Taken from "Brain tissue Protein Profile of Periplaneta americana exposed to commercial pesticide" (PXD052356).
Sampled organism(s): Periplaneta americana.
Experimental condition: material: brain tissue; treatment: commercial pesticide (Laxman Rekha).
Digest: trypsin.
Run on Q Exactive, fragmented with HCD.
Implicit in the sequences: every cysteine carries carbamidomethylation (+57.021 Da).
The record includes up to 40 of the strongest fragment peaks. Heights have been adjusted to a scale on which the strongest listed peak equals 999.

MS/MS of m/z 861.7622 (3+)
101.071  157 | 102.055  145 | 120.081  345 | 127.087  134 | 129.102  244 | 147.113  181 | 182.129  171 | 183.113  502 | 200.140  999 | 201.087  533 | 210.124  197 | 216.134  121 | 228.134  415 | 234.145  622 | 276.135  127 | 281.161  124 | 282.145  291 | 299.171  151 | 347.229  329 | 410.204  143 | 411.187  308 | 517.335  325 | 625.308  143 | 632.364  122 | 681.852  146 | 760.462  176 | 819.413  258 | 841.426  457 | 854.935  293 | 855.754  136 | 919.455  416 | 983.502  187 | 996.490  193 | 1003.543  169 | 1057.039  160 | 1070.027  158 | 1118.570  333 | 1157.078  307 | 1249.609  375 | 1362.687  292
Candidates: none found